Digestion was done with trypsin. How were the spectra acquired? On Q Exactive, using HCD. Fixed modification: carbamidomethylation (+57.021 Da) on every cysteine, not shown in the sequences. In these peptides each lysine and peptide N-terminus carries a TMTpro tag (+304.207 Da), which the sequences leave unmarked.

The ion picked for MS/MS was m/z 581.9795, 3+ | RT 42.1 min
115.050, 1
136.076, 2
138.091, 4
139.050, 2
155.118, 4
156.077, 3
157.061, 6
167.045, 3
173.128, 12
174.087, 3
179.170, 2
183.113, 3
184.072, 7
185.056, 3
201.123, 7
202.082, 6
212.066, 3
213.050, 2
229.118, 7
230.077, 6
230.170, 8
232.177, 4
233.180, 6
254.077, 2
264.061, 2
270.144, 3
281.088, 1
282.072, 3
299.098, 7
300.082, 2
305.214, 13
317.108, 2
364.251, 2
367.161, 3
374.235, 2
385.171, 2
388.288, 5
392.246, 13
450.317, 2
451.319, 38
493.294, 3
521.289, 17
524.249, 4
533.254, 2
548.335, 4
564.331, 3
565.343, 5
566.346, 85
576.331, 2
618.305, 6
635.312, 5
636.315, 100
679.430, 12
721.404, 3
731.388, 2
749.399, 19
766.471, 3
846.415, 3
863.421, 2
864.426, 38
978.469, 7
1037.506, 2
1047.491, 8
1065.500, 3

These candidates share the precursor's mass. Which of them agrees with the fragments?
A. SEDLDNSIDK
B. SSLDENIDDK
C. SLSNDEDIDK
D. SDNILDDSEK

Result: A, SEDLDNSIDK. Counting the matched b and y ions gives 10 for A, 3 for B, 5 for C and 2 for D.

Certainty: very strong
What each peak is: 173.128 (internal SI-CO), 174.087 (internal NS-CO), 183.113 (internal SI-H2O), 184.072 (internal NS-H2O), 201.123 (internal SI), 202.082 (internal NS), 229.118 (internal DL), 230.077 (internal DN), 299.098 (internal DNS-H2O), 305.214 (tag ion), 317.108 (internal DNS), 364.251 (a1), 392.246 (b1), 451.319 (y1), 493.294 (a2), 521.289 (b2), 548.335 (y2-H2O), 566.346 (y2), 618.305 (b3-H2O), 636.315 (b3), 679.430 (y3), 721.404 (a4), 731.388 (b4-H2O), 749.399 (b4), 846.415 (b5-H2O), 864.426 (b5), 978.469 (b6), 1037.506 (a7), 1047.491 (b7-H2O), 1065.500 (b7)